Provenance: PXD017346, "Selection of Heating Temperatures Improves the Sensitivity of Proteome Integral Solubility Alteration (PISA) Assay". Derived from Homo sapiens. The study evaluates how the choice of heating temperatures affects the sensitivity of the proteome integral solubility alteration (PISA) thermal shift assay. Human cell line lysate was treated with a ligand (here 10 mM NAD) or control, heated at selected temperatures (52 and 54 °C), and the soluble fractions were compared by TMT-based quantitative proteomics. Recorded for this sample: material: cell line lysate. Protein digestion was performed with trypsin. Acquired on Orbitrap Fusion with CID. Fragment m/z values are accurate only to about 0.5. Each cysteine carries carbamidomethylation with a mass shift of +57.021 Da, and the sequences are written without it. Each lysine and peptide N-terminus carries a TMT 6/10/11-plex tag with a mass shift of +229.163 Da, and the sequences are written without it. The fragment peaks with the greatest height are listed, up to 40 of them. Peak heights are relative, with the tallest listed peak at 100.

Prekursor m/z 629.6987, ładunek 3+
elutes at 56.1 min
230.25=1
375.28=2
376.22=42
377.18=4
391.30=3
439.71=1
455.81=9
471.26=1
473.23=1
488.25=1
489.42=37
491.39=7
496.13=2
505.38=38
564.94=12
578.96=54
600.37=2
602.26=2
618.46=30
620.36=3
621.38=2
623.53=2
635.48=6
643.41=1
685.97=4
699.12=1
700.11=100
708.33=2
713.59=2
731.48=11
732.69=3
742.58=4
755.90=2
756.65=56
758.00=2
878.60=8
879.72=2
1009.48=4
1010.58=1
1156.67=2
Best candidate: WHLDEVFLELK
How sure: 99%
Mods: only the fixed ones; Chemical formula: C85[13C]8H141N17[15N]2O22; Precursor mass error: +1.9 ppm; Intensity explained: 89%; Cleavages seen: 8 of 10; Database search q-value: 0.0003; From protein: Cytochrome c oxidase assembly factor 1 homolog (COA1, Q9GZY4); Position in protein: 115-125; Observed mass: 1886.074 Da; Residues the ladder does not order: H2-D4
Ion assignments:
y1 376.22
y1 isotope 377.18
b4(2+) 391.30
b5(2+) 455.81
y2 489.42
y10(3+) 491.39
b6(2+) 505.38
b7(2+) 578.96
y3 618.46
b8(2+) 635.48
b9(2+) 700.11
y4 731.48
b10(2+) 756.65
y5 878.60
y5 isotope 879.72
b6 1009.48
b6 isotope 1010.58
b7 1156.67